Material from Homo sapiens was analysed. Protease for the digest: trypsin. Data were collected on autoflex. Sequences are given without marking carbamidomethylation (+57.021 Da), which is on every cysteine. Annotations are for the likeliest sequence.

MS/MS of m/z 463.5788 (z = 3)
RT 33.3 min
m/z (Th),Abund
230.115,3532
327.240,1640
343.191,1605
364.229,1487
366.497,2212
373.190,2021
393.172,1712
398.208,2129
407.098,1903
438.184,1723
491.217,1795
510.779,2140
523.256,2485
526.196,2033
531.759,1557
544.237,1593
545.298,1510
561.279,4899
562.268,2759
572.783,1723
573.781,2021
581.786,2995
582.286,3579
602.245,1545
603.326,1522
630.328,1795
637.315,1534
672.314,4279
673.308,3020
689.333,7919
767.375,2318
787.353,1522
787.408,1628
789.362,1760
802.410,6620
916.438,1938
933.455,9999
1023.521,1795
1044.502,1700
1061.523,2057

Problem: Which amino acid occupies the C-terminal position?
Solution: Lysine [K].

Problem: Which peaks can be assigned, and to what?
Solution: 230.115: int TQ, 373.190: int QML, 398.208: y3, 561.279: y4, 572.783: y9-H2O(2+), 581.786: y9(2+), 582.286: y9(2+) iso1, 672.314: y5-NH3, 689.333: y5, 802.410: y6, 916.438: y7-NH3, 933.455: y7, 1044.502: y8-NH3, 1061.523: y8

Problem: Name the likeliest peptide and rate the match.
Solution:
* IITQMLQYHNK - near certain, 99%

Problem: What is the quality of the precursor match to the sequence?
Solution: The mass error is -9.8 ppm, as the calculated m/z is 463.5833.